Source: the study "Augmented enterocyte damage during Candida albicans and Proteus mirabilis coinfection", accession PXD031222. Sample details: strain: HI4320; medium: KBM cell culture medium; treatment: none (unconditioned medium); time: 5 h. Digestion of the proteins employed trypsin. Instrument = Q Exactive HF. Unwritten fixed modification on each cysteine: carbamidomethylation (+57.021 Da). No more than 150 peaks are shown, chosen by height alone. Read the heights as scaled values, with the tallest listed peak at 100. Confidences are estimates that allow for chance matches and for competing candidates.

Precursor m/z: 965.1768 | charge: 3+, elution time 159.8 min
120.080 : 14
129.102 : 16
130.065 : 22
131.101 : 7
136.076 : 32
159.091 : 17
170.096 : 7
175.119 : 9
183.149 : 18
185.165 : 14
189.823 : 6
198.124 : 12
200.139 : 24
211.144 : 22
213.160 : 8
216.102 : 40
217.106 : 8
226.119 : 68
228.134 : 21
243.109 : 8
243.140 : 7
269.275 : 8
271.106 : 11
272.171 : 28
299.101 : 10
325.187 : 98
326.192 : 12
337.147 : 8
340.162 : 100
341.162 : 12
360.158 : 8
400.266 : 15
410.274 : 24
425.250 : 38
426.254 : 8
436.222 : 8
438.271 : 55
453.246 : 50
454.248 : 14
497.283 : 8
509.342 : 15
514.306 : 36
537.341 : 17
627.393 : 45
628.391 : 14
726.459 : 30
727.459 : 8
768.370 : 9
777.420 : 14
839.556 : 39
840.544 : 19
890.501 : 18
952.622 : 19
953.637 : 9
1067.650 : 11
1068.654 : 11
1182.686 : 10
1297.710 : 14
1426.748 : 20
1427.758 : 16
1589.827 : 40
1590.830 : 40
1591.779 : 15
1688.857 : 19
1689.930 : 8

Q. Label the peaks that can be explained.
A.
- 175.119: y1
- 272.171: y2
- 400.266: y3
- 514.306: y4
- 627.393: y5
- 726.459: y6
- 839.556: y7
- 952.622: y8
- 1067.650: y9
- 1182.686: y10
- 1297.710: y11
- 1426.748: y12
- 1589.827: y13
- 1688.857: y14
- 768.370: b6
- 497.283: y4-NH3
- 325.187: int NIP
- 340.162: int PQN
- 438.271: int NIPL
- 453.246: int PQNI
- 537.341: int PLNIV
- 136.076: immonium Y
- 159.091: immonium W
- 326.192: int NIP 13C
- 341.162: int PQN 13C
- 454.248: int PQNI 13C
- 628.391: y5 13C
- 727.459: y6 13C
- 1068.654: y9 13C
- 1427.758: y12 13C
- 1590.830: y13 13C

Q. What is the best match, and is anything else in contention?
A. WEPQNIPLNIVYEDDDILVINKPR
How sure: 0.99

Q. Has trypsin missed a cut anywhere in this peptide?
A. Missed sites: 0.

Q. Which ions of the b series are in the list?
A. b6.